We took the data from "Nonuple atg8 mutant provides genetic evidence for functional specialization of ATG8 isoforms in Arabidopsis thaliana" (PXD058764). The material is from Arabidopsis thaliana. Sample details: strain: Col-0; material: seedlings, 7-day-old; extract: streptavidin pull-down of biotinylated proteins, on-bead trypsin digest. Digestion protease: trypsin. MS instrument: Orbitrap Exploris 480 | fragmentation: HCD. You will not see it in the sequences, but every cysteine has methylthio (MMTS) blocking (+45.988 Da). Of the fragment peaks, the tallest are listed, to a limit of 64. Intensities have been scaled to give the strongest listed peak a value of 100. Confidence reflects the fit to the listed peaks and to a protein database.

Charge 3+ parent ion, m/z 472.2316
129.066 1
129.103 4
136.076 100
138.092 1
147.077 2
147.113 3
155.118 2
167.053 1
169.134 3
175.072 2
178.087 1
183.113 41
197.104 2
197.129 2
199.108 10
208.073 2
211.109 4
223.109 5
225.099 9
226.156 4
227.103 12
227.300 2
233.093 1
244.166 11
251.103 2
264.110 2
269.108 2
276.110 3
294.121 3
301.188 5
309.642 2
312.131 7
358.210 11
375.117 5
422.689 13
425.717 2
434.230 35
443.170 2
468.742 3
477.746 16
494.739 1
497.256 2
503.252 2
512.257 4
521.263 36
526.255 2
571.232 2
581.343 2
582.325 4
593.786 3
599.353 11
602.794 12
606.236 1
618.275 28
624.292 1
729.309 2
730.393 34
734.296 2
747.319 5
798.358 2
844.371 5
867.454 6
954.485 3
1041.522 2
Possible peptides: {"(-18.01)-EVYSSHMQLGGPK": 0.75}
Precursor neutral mass: 1413.673 Da
Marked peaks: 147.113 y1 +K, 244.166 y2 +P, 301.188 y3 +G, 358.210 y4 +G, 599.353 y6 +QL, 730.393 y7 +M, 867.454 y8 +H, 434.230 y8^2+, 954.485 y9 +S, 477.746 y9^2+, 1041.522 y10 +S, 521.263 y10^2+, 602.794 y11^2+ +Y, 211.109 b2 +(-18.01)-EV, 129.103 y1-H2O, 226.156 y2-H2O, 582.325 y6-NH3, 425.717 y8-NH3^2+, 468.742 y9-H2O^2+, 512.257 y10-H2O^2+, 593.786 y11-H2O^2+, 183.113 a2, 147.077 internal SS-CO, 175.072 internal SS, 197.104 internal SH-CO, 223.109 internal YS-CO, 225.099 internal SH, 233.093 internal YS-H2O, 251.103 internal YS, 269.108 internal HM, 294.121 internal SSH-H2O, 312.131 internal SSH, 443.170 internal SSHM, 136.076 Imm-Y